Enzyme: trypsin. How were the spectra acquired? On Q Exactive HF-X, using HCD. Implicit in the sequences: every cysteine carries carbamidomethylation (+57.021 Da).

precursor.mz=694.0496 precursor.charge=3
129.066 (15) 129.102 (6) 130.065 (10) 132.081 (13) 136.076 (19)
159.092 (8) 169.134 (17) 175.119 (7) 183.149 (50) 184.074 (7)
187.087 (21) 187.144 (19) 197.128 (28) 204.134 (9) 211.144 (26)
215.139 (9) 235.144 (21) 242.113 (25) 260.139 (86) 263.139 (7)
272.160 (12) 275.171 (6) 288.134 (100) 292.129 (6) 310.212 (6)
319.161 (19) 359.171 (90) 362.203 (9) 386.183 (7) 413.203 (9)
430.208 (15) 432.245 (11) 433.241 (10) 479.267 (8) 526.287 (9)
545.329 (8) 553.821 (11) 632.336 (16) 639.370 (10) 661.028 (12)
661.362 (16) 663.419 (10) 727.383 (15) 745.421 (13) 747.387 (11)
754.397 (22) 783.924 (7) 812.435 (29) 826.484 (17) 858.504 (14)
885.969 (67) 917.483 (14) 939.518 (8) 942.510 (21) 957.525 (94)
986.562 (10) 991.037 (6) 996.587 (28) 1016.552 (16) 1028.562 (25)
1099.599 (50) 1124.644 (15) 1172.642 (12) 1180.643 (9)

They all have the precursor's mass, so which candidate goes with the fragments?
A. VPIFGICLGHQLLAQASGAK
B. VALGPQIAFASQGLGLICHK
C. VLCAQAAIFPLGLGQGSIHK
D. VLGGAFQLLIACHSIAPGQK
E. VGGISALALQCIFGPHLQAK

A, sequence VPIFGICLGHQLLAQASGAK.

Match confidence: 0.99
Peaks accounted for: y1-H2O+ 129.102 | a2+ 169.134 | b2+ 197.128 | y3+ 275.171 | b3+ 310.212 | y4+ 362.203 | y5+ 433.241 | y7+ 632.336 | y19+++ 661.028 | y19+++ iso1 661.362 | y14++ 727.383 | y8+ 745.421 | y15++ 783.924 | y16++ 812.435 | y9+ 858.504 | y17++ 885.969 | b9-H2O+ 939.518 | y18++ 942.510 | b9+ 957.525 | y10+ 986.562 | y19++ 991.037 | y12+ 1180.643
Probably mixed in: TLGVVSQLIWDR (2+, m/z 693.89): y1+ 175.119 | b2+ 215.139 | b3+ 272.160 | y7+ 917.483 | y8+ 1016.552 | y10+ 1172.642